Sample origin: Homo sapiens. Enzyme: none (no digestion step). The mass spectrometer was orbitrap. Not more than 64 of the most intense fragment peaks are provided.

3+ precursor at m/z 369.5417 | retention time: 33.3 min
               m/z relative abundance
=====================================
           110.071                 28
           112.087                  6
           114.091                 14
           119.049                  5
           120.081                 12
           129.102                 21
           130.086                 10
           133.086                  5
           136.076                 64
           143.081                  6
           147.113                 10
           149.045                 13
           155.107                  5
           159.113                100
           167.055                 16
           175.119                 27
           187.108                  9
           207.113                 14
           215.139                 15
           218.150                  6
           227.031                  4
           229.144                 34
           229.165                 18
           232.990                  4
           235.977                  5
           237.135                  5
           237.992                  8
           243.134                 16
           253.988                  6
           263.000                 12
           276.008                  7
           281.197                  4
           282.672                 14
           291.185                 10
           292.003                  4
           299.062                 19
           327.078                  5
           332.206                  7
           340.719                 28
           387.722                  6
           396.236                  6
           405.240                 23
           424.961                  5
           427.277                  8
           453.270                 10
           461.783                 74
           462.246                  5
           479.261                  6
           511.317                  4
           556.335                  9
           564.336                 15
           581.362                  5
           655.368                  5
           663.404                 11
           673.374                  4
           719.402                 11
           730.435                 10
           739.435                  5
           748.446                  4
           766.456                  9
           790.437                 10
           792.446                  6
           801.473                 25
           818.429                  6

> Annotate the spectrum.
147.113 is y1; 218.150 is y2; 159.113 is y3++; 730.435 is y6; 801.473 is y7; 143.081 is b2; 129.102 is y1-H2O; 130.086 is y1-NH3; 462.246 is int YAAR; 112.087 is R-NH3 immonium; 136.076 is Y immonium

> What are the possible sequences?
AAYAARWVAK - 0.99

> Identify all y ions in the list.
y1, y2, y3, y6 and y7.

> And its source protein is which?
S-adenosylmethionine synthase isoform type-1 (MAT1A, Q00266), residues 294 to 303; number of other genes with the same peptide: 1.